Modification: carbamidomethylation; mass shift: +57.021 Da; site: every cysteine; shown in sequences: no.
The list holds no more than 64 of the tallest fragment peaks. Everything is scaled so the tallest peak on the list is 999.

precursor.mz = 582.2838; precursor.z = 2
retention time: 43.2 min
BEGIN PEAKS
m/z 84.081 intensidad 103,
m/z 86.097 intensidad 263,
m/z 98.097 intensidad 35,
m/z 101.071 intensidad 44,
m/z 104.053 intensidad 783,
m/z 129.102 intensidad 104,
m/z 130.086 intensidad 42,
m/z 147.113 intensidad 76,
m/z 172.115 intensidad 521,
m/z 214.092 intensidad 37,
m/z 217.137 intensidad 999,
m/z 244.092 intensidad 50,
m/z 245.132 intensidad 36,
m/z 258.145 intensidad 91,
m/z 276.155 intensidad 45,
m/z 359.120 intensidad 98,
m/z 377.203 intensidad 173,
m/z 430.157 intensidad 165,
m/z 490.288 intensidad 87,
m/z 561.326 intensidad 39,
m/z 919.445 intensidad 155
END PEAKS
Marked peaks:
m/z 147.113: y_1+ +K
m/z 276.155: y_2+ +E
m/z 377.203: y_3+ +T
m/z 490.288: y_4+ +L
m/z 561.326: y_5+ +A
m/z 919.445: y_8+ +DDQ
m/z 245.132: b_2+ +ML
m/z 129.102: y_1-H2O+
m/z 130.086: y_1-NH3+
m/z 258.145: y_2-H2O+
m/z 217.137: a_2+
m/z 244.092: internal DQ
m/z 359.120: internal DDQ
m/z 430.157: internal DDQA
m/z 84.081: imm K-NH3
m/z 86.097: imm L/I
m/z 101.071: imm Q
m/z 104.053: imm M
Ranking:
1. MLDDQALTEK 0.99
Formula: C48H82N12O19S; Intensity explained: 85%; Bond coverage: 6 of 9; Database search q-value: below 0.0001; Order not fixed by the main ion series: M1-L2, D3-Q5

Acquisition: The sample under study is from Microbacterium sp. LEw-1055. Experimental condition: strain: Viu22. The sample was digested using trypsin. MS instrument: Q Exactive HF.